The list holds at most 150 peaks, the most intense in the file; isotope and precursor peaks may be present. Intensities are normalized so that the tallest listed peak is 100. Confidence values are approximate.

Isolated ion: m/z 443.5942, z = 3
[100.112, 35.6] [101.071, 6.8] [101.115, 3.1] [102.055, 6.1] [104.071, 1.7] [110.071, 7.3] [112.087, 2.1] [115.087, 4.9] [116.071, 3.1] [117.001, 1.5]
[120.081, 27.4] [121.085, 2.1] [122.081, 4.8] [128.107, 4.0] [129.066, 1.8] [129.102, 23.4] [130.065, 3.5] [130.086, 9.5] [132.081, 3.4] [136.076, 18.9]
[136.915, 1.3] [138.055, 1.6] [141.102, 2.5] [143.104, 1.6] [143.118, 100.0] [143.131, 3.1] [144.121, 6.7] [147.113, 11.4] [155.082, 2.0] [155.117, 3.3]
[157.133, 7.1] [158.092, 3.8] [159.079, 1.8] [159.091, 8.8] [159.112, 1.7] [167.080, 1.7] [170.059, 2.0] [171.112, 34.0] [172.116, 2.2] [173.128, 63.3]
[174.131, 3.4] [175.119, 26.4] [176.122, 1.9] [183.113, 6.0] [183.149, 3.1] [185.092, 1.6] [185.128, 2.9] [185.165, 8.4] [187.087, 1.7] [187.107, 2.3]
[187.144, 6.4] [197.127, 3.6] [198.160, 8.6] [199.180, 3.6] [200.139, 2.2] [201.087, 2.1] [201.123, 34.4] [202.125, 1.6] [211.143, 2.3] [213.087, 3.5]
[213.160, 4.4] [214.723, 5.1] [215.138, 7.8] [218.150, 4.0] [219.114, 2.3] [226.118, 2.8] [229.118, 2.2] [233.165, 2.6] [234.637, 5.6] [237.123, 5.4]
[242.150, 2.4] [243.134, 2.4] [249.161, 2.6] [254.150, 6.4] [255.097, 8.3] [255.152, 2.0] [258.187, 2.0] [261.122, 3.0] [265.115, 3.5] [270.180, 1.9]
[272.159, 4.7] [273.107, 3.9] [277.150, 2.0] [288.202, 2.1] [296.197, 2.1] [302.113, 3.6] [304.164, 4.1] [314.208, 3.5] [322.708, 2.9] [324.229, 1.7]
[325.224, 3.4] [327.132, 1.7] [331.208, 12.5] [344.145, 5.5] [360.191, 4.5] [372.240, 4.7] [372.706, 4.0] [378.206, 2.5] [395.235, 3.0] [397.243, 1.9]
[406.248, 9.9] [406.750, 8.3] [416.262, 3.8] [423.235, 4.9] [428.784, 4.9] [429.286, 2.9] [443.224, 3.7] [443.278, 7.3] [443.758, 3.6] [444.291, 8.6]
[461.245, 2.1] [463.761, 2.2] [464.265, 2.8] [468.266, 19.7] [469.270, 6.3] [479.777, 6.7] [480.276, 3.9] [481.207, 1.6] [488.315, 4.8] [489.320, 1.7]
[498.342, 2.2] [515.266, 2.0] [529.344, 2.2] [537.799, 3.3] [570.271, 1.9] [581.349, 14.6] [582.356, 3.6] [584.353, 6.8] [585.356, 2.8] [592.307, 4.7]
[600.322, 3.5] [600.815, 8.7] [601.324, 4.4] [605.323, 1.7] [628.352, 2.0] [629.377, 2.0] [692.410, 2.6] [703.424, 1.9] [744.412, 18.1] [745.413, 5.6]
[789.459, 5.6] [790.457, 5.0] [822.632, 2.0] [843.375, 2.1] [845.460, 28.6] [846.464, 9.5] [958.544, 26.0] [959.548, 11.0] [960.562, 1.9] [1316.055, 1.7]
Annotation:
- imm H, 110.071
- imm R-NH3, 112.087
- imm Y, 136.076
- a2, 143.118
- a2 isotope, 144.121
- y1-NH3, 158.092
- b2, 171.112
- b2 isotope, 172.116
- internal VT-CO, 173.128
- internal VT-CO isotope, 174.131
- y1, 175.119
- y1 isotope, 176.122
- internal VT-H2O, 183.113
- internal VL-CO, 185.165
- internal LT-CO, 187.144
- internal LT-H2O, 197.127
- internal VT, 201.123
- internal VT isotope, 202.125
- internal VL, 213.160
- internal LT, 215.138
- y4++, 234.637
- internal TY-CO, 237.123
- b3-H2O, 254.150
- b3-H2O isotope, 255.152
- internal TY, 265.115
- b3, 272.159
- internal TVL-H2O, 296.197
- internal TVL, 314.208
- y3, 331.208
- y6++, 372.706
- y7++, 423.235
- y4, 468.266
- y4 isotope, 469.270
- y8++, 479.777
- y8++ isotope, 480.276
- y5, 581.349
- y5 isotope, 582.356
- y6, 744.412
- y6 isotope, 745.413
- y7, 845.460
- y7 isotope, 846.464
- y8, 958.544
- y8 isotope, 959.548
Best candidate: AVTVLTYLHGVR
Est. probability: 0.99
Error: -0.3 ppm; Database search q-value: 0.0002; Protein match: Transketolase-like pyrimidine-binding domain-containing protein (PANT1444_LOCUS12435, A0A6T7SKE6); Position in protein: 684-695

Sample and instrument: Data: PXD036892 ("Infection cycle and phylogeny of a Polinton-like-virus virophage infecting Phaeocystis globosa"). Sample details: method: Q Exactive HF. Peptides were produced with trypsin as the protease. The fragmentation method was HCD.